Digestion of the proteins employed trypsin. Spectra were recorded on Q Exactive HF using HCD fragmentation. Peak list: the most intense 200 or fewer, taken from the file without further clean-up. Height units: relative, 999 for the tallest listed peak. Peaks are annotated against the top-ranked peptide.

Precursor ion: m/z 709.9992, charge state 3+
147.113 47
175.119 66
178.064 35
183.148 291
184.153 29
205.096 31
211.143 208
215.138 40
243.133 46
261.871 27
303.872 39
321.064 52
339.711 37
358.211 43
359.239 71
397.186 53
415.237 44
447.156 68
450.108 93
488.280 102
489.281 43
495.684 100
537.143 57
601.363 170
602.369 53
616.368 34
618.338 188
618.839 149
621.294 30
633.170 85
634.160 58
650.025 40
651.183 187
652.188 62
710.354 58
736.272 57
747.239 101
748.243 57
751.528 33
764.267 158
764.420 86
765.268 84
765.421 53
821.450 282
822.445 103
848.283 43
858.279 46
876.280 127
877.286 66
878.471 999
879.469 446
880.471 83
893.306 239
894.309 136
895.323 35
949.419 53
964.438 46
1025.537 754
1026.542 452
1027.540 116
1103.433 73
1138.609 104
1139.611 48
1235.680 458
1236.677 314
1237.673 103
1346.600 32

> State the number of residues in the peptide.
Number of residues: 18.

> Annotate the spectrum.
y1 +R: 175.119
y3 +AL: 359.239
y4 +E: 488.280
y5 +I: 601.363
y6 +Y: 764.420
y7 +G: 821.450
y8 +G: 878.471
y9 +F: 1025.537
y10 +L: 1138.609
y11 +P: 1235.680
y11^2+: 618.338
b2 +C(+57.02)C(+57.02): 321.064
b3 +E: 450.108
b4 +S: 537.143
b5 +N: 651.183
b6 +L: 764.267
b7 +E: 893.306
b9 +PL: 1103.433
b5-H2O: 633.170
b5-NH3: 634.160
b6-NH3: 747.239
b7-NH3: 876.280
a6: 736.272
internal PL-CO: 183.148
internal FG: 205.096
internal PL: 211.143
internal LE-CO: 215.138
internal LE: 243.133
internal PLF: 358.211
internal PL-CO 13C: 184.153
y4 13C: 489.281
y5 13C: 602.369
y11^2+ 13C: 618.839
b5 13C: 652.188
b6-NH3 13C: 748.243
b6 13C: 765.268
y6 13C: 765.421
b7-NH3 13C: 877.286
y8 13C: 879.469
y8 13C2: 880.471
b7 13C: 894.309
y9 13C: 1026.542
y9 13C2: 1027.540
y10 13C: 1139.611
y11 13C: 1236.677
y11 13C2: 1237.673

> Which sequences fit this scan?
  C(+57.02)C(+57.02)ESNLEPLFGGYIEALR: high

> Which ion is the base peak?
m/z 878.471, ion y8, the last 8 residues (GGYIEALR), charge 1+.

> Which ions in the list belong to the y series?
y1, y3, y4, y5, y6, y7, y8, y9, y10 and y11.

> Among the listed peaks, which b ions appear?
b2, b3, b4, b5, b6, b7 and b9.

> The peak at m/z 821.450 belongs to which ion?
At m/z 821.450 the ion is y7, which denotes the last 7 residues (GYIEALR), charge 1+.